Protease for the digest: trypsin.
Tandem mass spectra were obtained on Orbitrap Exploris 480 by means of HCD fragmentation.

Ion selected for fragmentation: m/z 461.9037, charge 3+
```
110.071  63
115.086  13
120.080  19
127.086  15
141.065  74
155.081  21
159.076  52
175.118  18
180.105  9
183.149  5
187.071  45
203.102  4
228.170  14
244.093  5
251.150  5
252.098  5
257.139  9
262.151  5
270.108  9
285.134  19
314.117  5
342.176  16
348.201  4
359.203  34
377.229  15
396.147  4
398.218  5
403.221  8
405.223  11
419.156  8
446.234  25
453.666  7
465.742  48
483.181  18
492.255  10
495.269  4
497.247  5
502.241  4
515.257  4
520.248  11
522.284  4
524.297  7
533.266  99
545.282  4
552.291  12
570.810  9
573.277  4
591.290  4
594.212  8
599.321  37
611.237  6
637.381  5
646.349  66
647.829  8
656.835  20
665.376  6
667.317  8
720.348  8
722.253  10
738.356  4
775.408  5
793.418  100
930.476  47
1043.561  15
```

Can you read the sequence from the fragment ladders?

The neutral mass calculated from the precursor m/z 461.9037 and charge 3+ is 1382.689 Da.

With water plus a proton (19.018) as the starting point, the y ladder from the C-terminus reads:
y1 175.118: +156.100 = R
y2 262.151: +87.033 = S
y3 359.203: +97.052 = P
y4 446.234: +87.031 = S
y5 533.266: +87.032 = S
y6 646.349: +113.083 = L/I
y7 793.418: +147.069 = F
y8 930.476: +137.058 = H
y9 1043.561: +113.085 = L/I
Gap between the last y ion and the whole peptide (MH+): 340.14 = a gap that this step does not resolve

b ladder as read from the N-terminus, with a proton (1.007) as the base:
b? 187.071: +186.064 = a gap (could be W, or A + D, or E + G, in either order)
b? 244.093: +57.022 = G
b? 591.290: +347.197 = a gap that this step does not resolve
b? 738.356: +147.066 = F

Given the precursor mass, the b ion at 244.093 and the y ion at 1043.561 break bonds that are 97.05 apart: P

The steps fix (186.064 Da)GPLHFLSSPSR, where a mass stands for residues that they leave open. I and L are not distinguished.

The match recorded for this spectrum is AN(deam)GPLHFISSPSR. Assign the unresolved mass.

- AN(deam): calculated 186.064, observed 186.064
Total: 1382.694 Da calculated, 1382.689 Da from the precursor.

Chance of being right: 99%
Peak annotations:
  175.118 y1
  262.151 y2
  359.203 y3
  180.105 y3(2+)
  446.234 y4
  533.266 y5
  646.349 y6
  793.418 y7
  930.476 y8
  465.742 y8(2+)
  1043.561 y9
  522.284 y9(2+)
  570.810 y10(2+)
  599.321 y11(2+)
  656.835 y12(2+)
  187.071 b2
  244.093 b3
  591.290 b6
  738.356 b7
  342.176 y3-NH3
  515.257 y5-H2O
  775.408 y7-H2O
  647.829 y12-H2O(2+)
  573.277 b6-H2O
  720.348 b7-H2O
  159.076 a2
  127.086 internal GP-CO
  155.081 internal GP
  251.150 internal LH
  257.139 internal HF-CO
  270.108 internal N(deam)GP
  285.134 internal HF
  348.201 internal PLH
  398.218 internal LHF
  405.223 internal GPLH
  495.269 internal PLHF
  110.071 imm. H
  120.080 imm. F